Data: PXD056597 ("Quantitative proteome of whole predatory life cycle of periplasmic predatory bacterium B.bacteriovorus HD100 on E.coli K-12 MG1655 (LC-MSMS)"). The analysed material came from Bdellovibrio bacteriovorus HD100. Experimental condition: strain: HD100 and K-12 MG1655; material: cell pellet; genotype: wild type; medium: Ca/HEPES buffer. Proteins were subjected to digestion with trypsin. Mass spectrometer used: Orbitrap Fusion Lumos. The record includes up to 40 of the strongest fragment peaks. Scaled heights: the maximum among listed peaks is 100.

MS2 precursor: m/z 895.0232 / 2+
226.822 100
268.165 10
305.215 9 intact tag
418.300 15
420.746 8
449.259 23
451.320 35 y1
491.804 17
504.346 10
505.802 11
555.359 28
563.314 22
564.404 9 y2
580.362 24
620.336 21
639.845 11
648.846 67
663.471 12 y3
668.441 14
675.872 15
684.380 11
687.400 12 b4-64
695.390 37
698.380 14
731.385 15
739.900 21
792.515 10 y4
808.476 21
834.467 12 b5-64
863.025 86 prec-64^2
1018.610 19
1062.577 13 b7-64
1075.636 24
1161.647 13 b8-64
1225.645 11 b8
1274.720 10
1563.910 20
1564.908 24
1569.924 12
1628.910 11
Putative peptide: (tmtpro)-GM(ox)IEFVEVLK(tmtpro), probability 90%
Precursor mass error: -1.9 ppm | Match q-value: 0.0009 | Protein match: Serine protein kinase (prkA, Q6MR70) | Protein positions: 299-308 | Taxon: Bdellovibrio bacteriovorus | Precursor neutral mass: 1788.032 Da | Stretches of unproven order: G1-V6
Further peaks fit a co-eluting peptide: (tmtpro)-LHIGDGLDNGVTIGPLIDEK(tmtpro) [z=3] - b2 555.359, y2 580.362, b3 668.441, y3 695.390, y4 808.476, y6 1018.610, y7 1075.636